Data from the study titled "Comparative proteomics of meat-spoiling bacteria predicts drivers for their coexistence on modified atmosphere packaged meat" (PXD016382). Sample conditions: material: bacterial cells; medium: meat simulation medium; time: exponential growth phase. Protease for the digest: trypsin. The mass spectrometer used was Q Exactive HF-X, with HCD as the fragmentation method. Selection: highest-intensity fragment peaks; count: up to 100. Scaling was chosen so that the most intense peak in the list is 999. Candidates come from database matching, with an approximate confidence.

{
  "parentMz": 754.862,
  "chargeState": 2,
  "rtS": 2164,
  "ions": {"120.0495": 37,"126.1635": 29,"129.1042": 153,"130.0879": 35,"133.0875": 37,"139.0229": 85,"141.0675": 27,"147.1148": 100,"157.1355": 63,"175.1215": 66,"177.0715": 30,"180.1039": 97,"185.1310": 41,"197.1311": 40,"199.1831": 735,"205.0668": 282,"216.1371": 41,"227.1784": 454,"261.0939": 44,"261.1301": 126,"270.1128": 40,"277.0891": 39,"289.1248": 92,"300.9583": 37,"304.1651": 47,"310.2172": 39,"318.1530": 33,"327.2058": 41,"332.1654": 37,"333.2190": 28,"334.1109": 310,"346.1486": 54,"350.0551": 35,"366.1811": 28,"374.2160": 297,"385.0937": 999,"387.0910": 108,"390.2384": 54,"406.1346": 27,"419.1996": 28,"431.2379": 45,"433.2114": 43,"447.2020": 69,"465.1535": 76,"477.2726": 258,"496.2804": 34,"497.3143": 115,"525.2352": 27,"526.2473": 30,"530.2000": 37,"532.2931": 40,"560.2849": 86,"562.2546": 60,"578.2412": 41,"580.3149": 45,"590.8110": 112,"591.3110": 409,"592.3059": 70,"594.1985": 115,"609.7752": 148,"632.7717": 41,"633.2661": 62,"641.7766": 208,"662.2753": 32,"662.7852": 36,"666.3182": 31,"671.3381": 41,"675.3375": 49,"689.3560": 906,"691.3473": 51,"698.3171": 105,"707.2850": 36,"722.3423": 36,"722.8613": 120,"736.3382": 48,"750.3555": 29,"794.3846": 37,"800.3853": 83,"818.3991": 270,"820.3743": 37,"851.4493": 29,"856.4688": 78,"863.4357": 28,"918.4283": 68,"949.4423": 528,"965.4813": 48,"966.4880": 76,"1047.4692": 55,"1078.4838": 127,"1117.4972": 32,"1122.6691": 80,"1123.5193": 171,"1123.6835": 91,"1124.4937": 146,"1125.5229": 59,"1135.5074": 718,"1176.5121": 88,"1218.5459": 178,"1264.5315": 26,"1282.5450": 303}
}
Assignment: IIM(ox)GEMEPDSGSVK
Match confidence: very strong
Modified residues: oxidation on M3
Formula: C62H105N15O24S2
Bond coverage: 12 of 13
Observed mass: 1507.709 Da
Order not shown by the fragments: S12-V13
Ion assignments: 147.1148 [y1] | 333.2190 [y3] | 390.2384 [y4] | 477.2726 [y5] | 592.3059 [y6] | 689.3560 [y7] | 818.3991 [y8] | 949.4423 [y9] | 1078.4838 [y10] | 1135.5074 [y11] | 1282.5450 [y12] | 641.7766 [y12++] | 698.3171 [y13++] | 227.1784 [b2] | 374.2160 [b3] | 431.2379 [b4] | 560.2849 [b5] | 820.3743 [b7] | 1176.5121 [b11] | 129.1042 [y1-H2O] | 130.0879 [y1-NH3] | 671.3381 [y7-H2O] | 800.3853 [y8-H2O] | 1117.4972 [y11-H2O] | 1218.5459 [y12-CH4SO] | 1264.5315 [y12-H2O] | 609.7752 [y12-CH4SO++] | 632.7717 [y12-H2O++] | 633.2661 [y12-NH3++] | 666.3182 [y13-CH4SO++] | 310.2172 [b3-CH4SO] | 496.2804 [b5-CH4SO] | 199.1831 [a2] | 722.8613 [precursor-CH4SO++] | 177.0715 [M(ox)G-CO internal] | 205.0668 [M(ox)G internal] | 261.0939 [EM internal] | 261.1301 [IM(ox) internal] | 318.1530 [IM(ox)G internal] | 334.1109 [M(ox)GE internal] | 465.1535 [M(ox)GEM internal]